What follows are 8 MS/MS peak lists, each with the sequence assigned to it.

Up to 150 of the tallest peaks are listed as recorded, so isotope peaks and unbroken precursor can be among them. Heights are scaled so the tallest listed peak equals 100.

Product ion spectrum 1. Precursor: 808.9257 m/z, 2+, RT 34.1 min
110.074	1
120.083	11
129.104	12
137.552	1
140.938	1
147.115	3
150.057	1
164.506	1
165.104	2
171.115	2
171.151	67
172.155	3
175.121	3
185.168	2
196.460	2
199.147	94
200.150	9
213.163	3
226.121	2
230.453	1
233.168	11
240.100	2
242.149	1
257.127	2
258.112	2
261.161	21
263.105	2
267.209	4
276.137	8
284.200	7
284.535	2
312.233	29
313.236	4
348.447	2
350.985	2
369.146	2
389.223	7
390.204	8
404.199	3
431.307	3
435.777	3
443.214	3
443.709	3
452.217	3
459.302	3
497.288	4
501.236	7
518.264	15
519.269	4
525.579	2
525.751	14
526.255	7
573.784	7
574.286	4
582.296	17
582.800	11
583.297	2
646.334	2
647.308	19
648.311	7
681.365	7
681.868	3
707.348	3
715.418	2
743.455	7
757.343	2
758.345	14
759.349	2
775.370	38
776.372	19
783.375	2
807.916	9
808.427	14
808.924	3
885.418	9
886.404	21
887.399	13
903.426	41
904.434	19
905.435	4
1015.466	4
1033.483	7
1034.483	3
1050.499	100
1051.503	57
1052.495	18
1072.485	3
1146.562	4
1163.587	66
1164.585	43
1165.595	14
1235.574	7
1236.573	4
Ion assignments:
y1: 147.115
y2: 261.161
y3: 390.204
y4: 518.264
y5: 647.308
y6: 775.370
y7: 903.426
y7²⁺: 452.217
y8: 1050.499
y8²⁺: 525.751
y9: 1163.587
y9²⁺: 582.296
y11²⁺: 681.365
y1-H2O: 129.104
y4-NH3: 501.236
y6-NH3: 758.345
y7-H2O: 885.418
y7-NH3: 886.404
y7-H2O²⁺: 443.214
y7-NH3²⁺: 443.709
y9-NH3: 1146.562
y9-NH3²⁺: 573.784
int VV-CO: 171.151
int VI-CO: 185.168
int VV: 199.147
int VI: 213.163
int QE-H2O: 240.100
int QQ: 257.127
int QE: 258.112
int FQ: 276.137
int VVI: 312.233
int IFQ: 389.223
int FQQ: 404.199
int VVIF: 459.302
imm F: 120.083
int VV-CO 13C: 172.155
int VV 13C: 200.150
int VVI 13C: 313.236
y4 13C: 519.269
y8²⁺ 13C: 526.255
y9-NH3²⁺ 13C: 574.286
y9²⁺ 13C: 582.800
y9²⁺ 13C2: 583.297
y5 13C: 648.311
y11²⁺ 13C: 681.868
y6-NH3 13C: 759.349
y6 13C: 776.372
y7-NH3 13C: 887.399
y7 13C: 904.434
y7 13C2: 905.435
y8 13C: 1051.503
y9 13C: 1164.585
y9 13C2: 1165.595
Candidates:
1. (+42.01)-GRVVIFQQEQENK: 0.90
PTMs: acetylation on the N-terminus
Organism: Homo sapiens

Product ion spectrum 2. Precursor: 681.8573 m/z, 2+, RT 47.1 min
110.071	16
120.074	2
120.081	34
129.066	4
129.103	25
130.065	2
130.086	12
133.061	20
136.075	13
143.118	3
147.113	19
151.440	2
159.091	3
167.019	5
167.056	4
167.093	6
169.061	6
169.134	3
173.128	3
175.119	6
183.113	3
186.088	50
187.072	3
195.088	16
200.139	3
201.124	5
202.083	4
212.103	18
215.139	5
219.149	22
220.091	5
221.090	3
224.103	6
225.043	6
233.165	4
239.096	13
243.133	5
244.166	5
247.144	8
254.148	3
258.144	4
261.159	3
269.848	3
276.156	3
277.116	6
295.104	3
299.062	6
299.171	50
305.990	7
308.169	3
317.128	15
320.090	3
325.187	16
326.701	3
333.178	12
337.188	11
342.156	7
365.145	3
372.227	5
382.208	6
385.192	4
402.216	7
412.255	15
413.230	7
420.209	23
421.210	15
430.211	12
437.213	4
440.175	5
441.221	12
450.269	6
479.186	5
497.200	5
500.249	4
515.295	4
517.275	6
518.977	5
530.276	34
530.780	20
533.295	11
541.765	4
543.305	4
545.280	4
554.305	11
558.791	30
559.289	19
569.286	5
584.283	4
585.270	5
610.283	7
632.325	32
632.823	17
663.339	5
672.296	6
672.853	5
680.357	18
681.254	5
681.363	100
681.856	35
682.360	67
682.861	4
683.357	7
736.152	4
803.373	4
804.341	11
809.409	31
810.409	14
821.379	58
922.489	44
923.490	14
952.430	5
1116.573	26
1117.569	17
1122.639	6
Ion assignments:
y1: 147.113
y2: 276.156
y3: 333.178
y4: 420.209
y5: 533.295
y7: 809.409
y8: 922.489
y9²⁺: 530.276
y10: 1116.573
y10²⁺: 558.791
y11²⁺: 632.325
b2: 247.144
b4: 441.221
b5: 554.305
y1-H2O: 129.103
y1-NH3: 130.086
y2-H2O: 258.144
y6-NH3: 663.339
a2: 219.149
a4: 413.230
p-H2O²⁺: 672.853
p²⁺: 681.856
int FGH: 342.156
int GHLE: 437.213
imm H: 110.071
imm F: 120.081
y9²⁺ 13C: 530.780
y10²⁺ 13C: 559.289
y11²⁺ 13C: 632.823
y7 13C: 810.409
y8 13C: 923.490
y10 13C: 1117.569
Candidates:
1. VFGHLEFLSGEK: 0.99
PTMs: none
Organism: Homo sapiens

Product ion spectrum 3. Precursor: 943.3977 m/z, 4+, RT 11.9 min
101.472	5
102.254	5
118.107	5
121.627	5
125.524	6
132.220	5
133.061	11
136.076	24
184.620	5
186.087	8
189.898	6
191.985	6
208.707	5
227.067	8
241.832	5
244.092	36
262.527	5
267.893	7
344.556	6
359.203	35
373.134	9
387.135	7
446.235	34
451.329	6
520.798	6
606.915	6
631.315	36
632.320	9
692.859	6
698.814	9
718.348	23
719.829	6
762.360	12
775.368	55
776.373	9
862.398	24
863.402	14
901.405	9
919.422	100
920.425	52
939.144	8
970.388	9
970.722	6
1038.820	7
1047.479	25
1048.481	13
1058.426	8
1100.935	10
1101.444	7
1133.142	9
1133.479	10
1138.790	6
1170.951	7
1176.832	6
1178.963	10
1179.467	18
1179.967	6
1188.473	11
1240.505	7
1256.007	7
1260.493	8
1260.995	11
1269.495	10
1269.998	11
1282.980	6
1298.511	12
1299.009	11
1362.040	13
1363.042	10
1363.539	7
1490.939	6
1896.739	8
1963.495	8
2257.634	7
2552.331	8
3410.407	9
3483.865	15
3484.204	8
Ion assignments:
y3: 359.203
y4: 446.235
y6: 631.315
y7: 718.348
y8: 775.368
y9: 862.398
y10: 919.422
y11: 1047.479
y36³⁺: 1133.142
b2: 244.092
b3: 373.134
b23²⁺: 1100.935
b26²⁺: 1269.495
b28²⁺: 1362.040
y10-H2O: 901.405
b2-NH3: 227.067
b25-H2O²⁺: 1178.963
b25-NH3²⁺: 1179.467
b26-H2O²⁺: 1260.493
int GQ: 186.087
imm Y: 136.076
y6 13C: 632.320
y8 13C: 776.373
y9 13C: 863.402
y10 13C: 920.425
y11 13C: 1048.481
b23²⁺ 13C: 1101.444
y36³⁺ 13C: 1133.479
b25-NH3²⁺ 13C: 1179.967
b26-H2O²⁺ 13C: 1260.995
b26²⁺ 13C: 1269.998
Candidates:
1. DQEGSSTGQSSSHGQHGSGSSQSSSYGQQGSGSGQSPSR at M+1: 0.90
PTMs: none
Organism: Homo sapiens

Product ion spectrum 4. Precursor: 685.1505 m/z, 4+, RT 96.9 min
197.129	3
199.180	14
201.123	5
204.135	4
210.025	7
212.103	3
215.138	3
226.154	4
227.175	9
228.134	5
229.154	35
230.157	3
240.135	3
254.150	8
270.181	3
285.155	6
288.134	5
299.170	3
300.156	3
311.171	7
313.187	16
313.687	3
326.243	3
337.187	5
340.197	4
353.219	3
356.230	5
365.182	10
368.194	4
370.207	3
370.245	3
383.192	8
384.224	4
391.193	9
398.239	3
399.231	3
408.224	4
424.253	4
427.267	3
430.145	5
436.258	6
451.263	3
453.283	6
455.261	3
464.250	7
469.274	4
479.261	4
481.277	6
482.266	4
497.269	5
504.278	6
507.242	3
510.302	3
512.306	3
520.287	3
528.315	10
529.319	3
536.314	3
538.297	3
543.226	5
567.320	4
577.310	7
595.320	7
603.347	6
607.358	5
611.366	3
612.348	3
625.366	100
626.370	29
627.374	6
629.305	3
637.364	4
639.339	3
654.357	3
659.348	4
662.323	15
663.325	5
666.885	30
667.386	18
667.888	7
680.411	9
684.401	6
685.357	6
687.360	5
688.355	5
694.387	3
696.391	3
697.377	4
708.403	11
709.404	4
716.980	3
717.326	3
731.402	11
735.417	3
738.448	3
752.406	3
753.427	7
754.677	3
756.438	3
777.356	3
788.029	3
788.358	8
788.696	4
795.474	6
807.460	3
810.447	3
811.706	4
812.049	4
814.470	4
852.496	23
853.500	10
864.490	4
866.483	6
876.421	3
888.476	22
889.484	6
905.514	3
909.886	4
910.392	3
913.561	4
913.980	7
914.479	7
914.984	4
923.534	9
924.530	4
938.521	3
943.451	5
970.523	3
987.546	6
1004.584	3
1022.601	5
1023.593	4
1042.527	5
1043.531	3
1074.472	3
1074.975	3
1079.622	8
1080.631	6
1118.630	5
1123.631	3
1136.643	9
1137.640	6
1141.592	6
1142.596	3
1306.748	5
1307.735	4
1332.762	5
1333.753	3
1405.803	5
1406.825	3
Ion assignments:
y6: 528.315
y7: 625.366
y7²⁺: 313.187
y8: 738.448
y9: 795.474
y10: 852.496
y16: 1332.762
y16²⁺: 666.885
b3: 270.181
b5: 398.239
b6: 469.274
b10: 753.427
b12: 923.534
b13: 1022.601
b14: 1079.622
b15: 1136.643
b17: 1306.748
y2-NH3: 201.123
b6-H2O: 451.263
b10-H2O: 735.417
b12-H2O: 905.514
b13-H2O: 1004.584
b15-H2O: 1118.630
a5: 370.245
int VGA: 228.134
int PAA: 240.135
int GVP: 254.150
int GLGG: 285.155
int VGAA: 299.170
int GVPG: 311.171
int PPAA: 337.187
int VPGV: 353.219
int PGVGG: 368.194
int PPAAA: 408.224
int PPAAAA: 479.261
int PGVGGL: 481.277
y7²⁺ 13C: 313.687
y6 13C: 529.319
y7 13C: 626.370
y7 13C2: 627.374
y16²⁺ 13C: 667.386
y16²⁺ 13C2: 667.888
y10 13C: 853.500
b12 13C: 924.530
b14 13C: 1080.631
b15 13C: 1137.640
Candidates:
1. GLVGAAGLGGLGVGGLGVPGVGGLGGIPPAAAAK: 0.90
PTMs: none
Organism: Homo sapiens

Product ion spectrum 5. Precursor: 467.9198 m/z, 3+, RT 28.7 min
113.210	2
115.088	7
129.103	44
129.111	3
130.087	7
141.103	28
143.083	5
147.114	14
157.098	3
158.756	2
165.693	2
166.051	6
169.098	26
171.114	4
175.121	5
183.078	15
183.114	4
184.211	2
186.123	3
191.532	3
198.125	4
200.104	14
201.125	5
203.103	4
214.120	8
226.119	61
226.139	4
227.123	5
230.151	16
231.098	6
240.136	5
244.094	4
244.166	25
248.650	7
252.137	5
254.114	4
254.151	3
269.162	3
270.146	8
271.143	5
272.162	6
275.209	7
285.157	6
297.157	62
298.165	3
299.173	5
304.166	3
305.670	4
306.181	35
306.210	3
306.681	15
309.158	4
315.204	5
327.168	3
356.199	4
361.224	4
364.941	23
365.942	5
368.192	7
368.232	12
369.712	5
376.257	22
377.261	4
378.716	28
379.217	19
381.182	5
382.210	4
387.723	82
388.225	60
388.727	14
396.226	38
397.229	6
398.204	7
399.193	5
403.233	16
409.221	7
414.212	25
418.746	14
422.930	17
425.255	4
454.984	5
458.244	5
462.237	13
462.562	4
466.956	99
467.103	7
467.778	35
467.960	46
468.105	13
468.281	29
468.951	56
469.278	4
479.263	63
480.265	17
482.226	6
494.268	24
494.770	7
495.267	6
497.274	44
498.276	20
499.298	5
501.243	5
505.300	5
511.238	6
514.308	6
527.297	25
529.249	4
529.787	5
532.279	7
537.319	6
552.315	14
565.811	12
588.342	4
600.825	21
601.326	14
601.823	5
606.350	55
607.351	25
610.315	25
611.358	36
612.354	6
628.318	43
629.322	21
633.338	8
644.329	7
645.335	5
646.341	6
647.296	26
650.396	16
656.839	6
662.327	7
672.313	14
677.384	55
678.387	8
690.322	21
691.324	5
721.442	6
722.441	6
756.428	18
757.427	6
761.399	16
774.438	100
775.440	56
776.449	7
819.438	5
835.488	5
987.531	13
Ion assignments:
y1: 147.114
y2: 275.209
y3: 376.257
y4: 505.300
y5: 606.350
y6: 677.384
y7: 774.438
y7²⁺: 387.723
b2: 226.119
b3: 297.157
b4: 396.226
b5: 497.274
b6: 628.318
y1-H2O: 129.103
y1-NH3: 130.087
y5-H2O: 588.342
y7-H2O: 756.428
y7-H2O²⁺: 378.716
b5-H2O: 479.263
a2: 198.125
a3: 269.162
a4: 368.232
a5: 469.278
int PA-CO: 141.103
int PA: 169.098
int AV: 171.114
int VT-H2O: 183.114
int QA: 200.104
int VT: 201.125
int TE-CO: 203.103
int TK: 230.151
int TE: 231.098
int PAT-H2O: 252.137
int AVT-H2O: 254.151
int PAT: 270.146
int AVT: 272.162
int QAV: 299.173
b2 13C: 227.123
y3 13C: 377.261
y7-H2O²⁺ 13C: 379.217
y7²⁺ 13C: 388.225
y7²⁺ 13C2: 388.727
b4 13C: 397.229
b5-H2O 13C: 480.265
b5 13C: 498.276
y5 13C: 607.351
b6 13C: 629.322
y6 13C: 678.387
y7-H2O 13C: 757.427
y7 13C: 775.440
y7 13C2: 776.449
Candidates:
1. PQAVTMPATETKK: 0.99
PTMs: none
Organism: Homo sapiens

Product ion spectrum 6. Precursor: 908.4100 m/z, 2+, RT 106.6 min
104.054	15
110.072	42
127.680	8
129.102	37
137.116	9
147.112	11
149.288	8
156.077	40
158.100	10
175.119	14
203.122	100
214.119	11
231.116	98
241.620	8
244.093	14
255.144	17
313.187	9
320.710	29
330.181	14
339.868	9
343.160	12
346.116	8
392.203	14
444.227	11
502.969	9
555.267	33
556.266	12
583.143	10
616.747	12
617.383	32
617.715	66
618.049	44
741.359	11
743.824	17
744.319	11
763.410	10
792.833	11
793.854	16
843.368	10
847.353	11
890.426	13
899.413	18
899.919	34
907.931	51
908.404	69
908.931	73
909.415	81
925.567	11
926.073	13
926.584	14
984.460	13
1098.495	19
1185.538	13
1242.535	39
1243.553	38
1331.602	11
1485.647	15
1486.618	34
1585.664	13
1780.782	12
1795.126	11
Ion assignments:
y1: 156.077
y2: 255.144
y3: 392.203
y4: 555.267
y6: 741.359
y10: 1098.495
y11: 1185.538
y12: 1242.535
y14: 1485.647
b2: 231.116
b3: 330.181
b4: 444.227
a2: 203.122
p-NH3²⁺: 899.413
int VN: 214.119
int NE: 244.093
int VVN: 313.187
int VNE: 343.160
imm M: 104.054
imm H: 110.072
y4 13C: 556.266
p-NH3²⁺ 13C: 899.919
Candidates:
1. MVVNEGSDGGQSVYHVH at M+1: 0.85
PTMs: none
Organism: Homo sapiens

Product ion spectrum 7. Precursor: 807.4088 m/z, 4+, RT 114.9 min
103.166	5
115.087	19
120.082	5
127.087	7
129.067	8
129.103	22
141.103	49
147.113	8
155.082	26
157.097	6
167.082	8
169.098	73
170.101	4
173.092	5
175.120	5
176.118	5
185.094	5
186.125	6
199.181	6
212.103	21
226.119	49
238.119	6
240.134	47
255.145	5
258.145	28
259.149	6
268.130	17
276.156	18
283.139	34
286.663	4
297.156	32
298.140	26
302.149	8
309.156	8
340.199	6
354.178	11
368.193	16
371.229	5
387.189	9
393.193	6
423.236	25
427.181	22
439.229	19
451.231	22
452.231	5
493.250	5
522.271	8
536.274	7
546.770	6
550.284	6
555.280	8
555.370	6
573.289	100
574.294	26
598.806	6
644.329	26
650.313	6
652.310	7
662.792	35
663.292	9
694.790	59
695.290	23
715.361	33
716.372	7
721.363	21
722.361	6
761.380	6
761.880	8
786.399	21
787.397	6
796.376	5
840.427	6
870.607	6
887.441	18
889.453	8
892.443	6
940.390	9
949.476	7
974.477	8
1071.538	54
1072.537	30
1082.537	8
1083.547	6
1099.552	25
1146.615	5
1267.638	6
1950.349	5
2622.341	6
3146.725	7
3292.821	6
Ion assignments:
y1: 147.113
y2: 276.156
y5: 573.289
y6: 644.329
y7: 715.361
y8: 786.399
y9: 887.441
y10: 974.477
y11: 1071.538
y11²⁺: 536.274
y17²⁺: 761.380
b3: 258.145
b4: 371.229
b12: 1099.552
b14: 1267.638
y1-H2O: 129.103
y3-H2O: 387.189
y5-H2O: 555.280
b3-H2O: 240.134
b8-NH3: 840.427
b12-NH3: 1082.537
int GGP: 212.103
int GPA: 226.119
int AGGP: 283.139
int PAAG: 297.156
int PAE: 298.140
int PAAGA: 368.193
int PAEE: 427.181
int PAAGAA: 439.229
int PAGGPA: 451.231
b3 13C: 259.149
int PAGGPA 13C: 452.231
y5 13C: 574.294
y17²⁺ 13C: 761.880
y8 13C: 787.397
y11 13C: 1072.537
b12-NH3 13C: 1083.547
Candidates:
1. IGSLIC(+57.02)NVGAGGPAPAAGAAPAGGPAPSTAAAPAEEK: 0.90
PTMs: carbamidomethylation on C6
Organism: Homo sapiens

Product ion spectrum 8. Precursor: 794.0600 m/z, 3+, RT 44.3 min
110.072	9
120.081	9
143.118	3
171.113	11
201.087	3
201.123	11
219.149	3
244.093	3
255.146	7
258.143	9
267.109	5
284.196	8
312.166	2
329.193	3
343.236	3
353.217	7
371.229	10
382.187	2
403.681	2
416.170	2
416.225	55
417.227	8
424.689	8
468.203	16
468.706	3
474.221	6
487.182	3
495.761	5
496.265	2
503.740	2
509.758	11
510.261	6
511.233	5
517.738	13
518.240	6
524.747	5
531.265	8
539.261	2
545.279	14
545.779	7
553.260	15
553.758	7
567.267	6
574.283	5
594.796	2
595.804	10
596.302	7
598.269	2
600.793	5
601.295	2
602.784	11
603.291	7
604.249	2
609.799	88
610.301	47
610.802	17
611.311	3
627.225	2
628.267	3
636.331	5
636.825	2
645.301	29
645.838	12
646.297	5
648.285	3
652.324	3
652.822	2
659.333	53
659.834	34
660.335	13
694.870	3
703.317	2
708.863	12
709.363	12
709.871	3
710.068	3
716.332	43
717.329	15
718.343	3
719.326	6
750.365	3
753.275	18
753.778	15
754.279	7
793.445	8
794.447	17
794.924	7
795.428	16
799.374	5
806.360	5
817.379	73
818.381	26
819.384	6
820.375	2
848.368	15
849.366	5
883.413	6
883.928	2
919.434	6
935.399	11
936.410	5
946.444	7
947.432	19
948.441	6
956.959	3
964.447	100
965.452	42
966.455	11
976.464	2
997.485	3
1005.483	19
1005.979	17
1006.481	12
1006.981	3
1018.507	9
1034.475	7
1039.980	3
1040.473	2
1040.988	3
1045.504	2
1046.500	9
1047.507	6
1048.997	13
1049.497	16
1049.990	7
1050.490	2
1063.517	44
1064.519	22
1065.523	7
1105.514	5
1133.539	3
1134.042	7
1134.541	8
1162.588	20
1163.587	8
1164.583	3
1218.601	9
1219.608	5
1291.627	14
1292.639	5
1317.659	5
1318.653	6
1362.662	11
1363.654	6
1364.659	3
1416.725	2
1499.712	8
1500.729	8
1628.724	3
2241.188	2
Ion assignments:
y3: 329.193
y4: 416.225
y6: 645.301
y7: 716.332
y8: 817.379
y9: 964.447
y10: 1063.517
y11: 1162.588
y12: 1291.627
y13: 1362.662
y14: 1499.712
y14²⁺: 750.365
y16²⁺: 883.413
y18²⁺: 1005.483
y19²⁺: 1048.997
y21²⁺: 1134.042
b2: 171.113
b3: 284.196
b4: 371.229
b9: 1018.507
b9²⁺: 509.758
b10²⁺: 545.279
b11²⁺: 609.799
b12: 1317.659
b12²⁺: 659.333
b13: 1416.725
b13²⁺: 708.863
y2-NH3: 255.146
y3-NH3: 312.166
y6-NH3: 628.267
y8-H2O: 799.374
y9-H2O: 946.444
y10-H2O: 1045.504
y19-H2O²⁺: 1039.980
b4-H2O: 353.217
b11-H2O²⁺: 600.793
a2: 143.118
a4: 343.236
int AE: 201.087
int IS: 201.123
int GIS: 258.143
int HE: 267.109
int PFH: 382.187
int PFHE: 511.233
int PFHEH: 648.285
int PFHEHA: 719.326
imm H: 110.072
imm F: 120.081
y4 13C: 417.227
b9²⁺ 13C: 510.261
b10²⁺ 13C: 545.779
b11-H2O²⁺ 13C: 601.295
b11²⁺ 13C: 610.301
b11²⁺ 13C2: 610.802
b12²⁺ 13C: 659.834
b12²⁺ 13C2: 660.335
b13²⁺ 13C: 709.363
b13²⁺ 13C2: 709.871
y7 13C: 717.329
y8 13C: 818.381
y8 13C2: 819.384
y9 13C: 965.452
y9 13C2: 966.455
y18²⁺ 13C: 1005.979
y18²⁺ 13C2: 1006.481
y18²⁺ 13C3: 1006.981
y19-H2O²⁺ 13C: 1040.473
y19²⁺ 13C: 1049.497
y19²⁺ 13C2: 1049.990
y19²⁺ 13C3: 1050.490
y10 13C: 1064.519
y10 13C2: 1065.523
y21²⁺ 13C: 1134.541
y11 13C: 1163.587
y11 13C2: 1164.583
y12 13C: 1292.639
b12 13C: 1318.653
Candidates:
1. LGISPFHEHAEVVFTANDSGPR: 0.99
PTMs: none
Organism: Homo sapiens

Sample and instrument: The origin of the sample is Homo sapiens. Peptide fragmentation: HCD.